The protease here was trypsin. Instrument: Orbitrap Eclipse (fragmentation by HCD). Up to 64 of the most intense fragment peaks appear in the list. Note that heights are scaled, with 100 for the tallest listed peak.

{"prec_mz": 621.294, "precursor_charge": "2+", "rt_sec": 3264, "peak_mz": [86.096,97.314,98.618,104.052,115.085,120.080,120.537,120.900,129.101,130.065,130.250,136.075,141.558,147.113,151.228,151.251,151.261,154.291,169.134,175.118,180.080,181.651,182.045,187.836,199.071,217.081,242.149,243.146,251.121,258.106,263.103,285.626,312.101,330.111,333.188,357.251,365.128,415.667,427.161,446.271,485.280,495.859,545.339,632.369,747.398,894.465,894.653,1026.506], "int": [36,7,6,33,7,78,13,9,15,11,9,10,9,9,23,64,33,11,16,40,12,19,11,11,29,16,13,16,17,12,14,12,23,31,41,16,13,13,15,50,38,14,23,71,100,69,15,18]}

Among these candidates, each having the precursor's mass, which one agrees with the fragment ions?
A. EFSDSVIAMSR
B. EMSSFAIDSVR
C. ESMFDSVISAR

Select C (ESMFDSVISAR). Matches among the b and y ions: 1 for A, 2 for B and 8 for C.

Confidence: 99%
Annotation: y7+ (747.398) | Imm-F (120.080) | y6+ (632.369) | y8+ (894.465) | y4+ (446.271) | y3+ (333.188) | y1+ (175.118) | Imm-L/I (86.096) | Imm-M (104.052) | b3-H2O+ (330.111) | b2-H2O+ (199.071) | y5+ (545.339) | b2+ (217.081) | int(FD) (263.103)